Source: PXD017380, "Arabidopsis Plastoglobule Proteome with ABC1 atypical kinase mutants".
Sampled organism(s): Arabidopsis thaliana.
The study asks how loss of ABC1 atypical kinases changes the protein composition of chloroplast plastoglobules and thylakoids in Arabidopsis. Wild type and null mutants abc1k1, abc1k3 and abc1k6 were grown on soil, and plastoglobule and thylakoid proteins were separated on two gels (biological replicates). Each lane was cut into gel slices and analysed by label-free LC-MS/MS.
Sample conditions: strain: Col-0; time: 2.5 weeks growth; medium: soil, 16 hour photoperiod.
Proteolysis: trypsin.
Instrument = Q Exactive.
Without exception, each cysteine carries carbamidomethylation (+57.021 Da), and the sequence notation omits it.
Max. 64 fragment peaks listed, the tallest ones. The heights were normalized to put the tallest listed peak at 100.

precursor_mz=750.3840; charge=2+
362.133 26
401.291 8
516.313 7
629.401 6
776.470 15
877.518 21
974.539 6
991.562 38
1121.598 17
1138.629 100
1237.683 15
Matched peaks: 401.29: y3 +LLR | 516.31: y4 +D | 629.40: y5 +I | 776.47: y6 +F | 877.52: y7 +T | 991.56: y8 +N | 1138.63: y9 +F | 974.54: y8-NH3 | 1121.60: y9-NH3
Best match: M[+15.9949]DVFNTFIDLLR
Probability: 0.99
Modified residues: oxidation on M1
Molecular formula: C68H106N16O20S
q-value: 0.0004
Order not fixed by the main ion series: M1-V3, L10-R12